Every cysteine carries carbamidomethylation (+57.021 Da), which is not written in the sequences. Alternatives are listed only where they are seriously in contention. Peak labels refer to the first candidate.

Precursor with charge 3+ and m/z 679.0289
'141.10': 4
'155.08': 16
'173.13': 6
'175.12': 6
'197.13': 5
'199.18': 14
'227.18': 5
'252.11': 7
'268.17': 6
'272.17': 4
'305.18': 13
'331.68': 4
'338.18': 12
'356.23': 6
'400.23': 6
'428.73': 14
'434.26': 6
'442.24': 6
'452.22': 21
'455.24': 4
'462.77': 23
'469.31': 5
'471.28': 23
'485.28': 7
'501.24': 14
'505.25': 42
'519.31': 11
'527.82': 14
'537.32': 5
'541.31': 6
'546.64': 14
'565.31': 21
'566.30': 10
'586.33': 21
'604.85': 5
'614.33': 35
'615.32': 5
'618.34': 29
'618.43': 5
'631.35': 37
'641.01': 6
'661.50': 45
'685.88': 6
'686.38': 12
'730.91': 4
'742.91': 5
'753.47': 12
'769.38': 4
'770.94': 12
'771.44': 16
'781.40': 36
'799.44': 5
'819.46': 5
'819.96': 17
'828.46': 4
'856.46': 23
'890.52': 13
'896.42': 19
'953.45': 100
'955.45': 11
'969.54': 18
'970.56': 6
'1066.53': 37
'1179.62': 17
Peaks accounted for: y1 +R 175.12, y4 +GLC 505.25, y5 +L 618.34, y6 +Y 781.40, y7 +D 896.42, y8 +G 953.45, y9 +L 1066.53, y10 +L 1179.62, b4 501.24, b5 +L 614.33, b6 +K[+114.0429] 856.46, b6++ 428.73, b7 +L 969.54, b7++ 485.28, a5 586.33, a6 828.46, internal LL-CO 199.18, internal LL 227.18, internal LK[+114.0429] 356.23, internal LK[+114.0429]L 469.31
Call: SREQLK[+114.0429]LLGDYLGLCR
Probability: 99%
Runners-up: none in contention
Elemental formula: C87H147N27O27S; Monoisotopic mass: 2034.0680 Da; Error: -1.6 ppm; Explained intensity: 49%; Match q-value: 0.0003; Measured neutral mass: 2034.065 Da; Residues the ladder does not order: S1-Q4, G13-C15
Probably co-isolated: TVHNIPVTSNKDDDESPGLYGFLHVIVHSAK/5 at m/z 678.75, with y3 305.18, b3 338.18, y4 442.24, b4 452.22, y5 541.31, b5 565.31, y8 890.52

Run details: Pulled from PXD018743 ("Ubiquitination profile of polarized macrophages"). The sample was obtained from Mus musculus. Conditions of this sample: material: macrophages; treatment: interleukin-4; extract: K-ε-GG ubiquitin remnant peptide enrichment. The proteins had been digested by trypsin. Tandem mass spectra were obtained on Q Exactive by means of HCD fragmentation.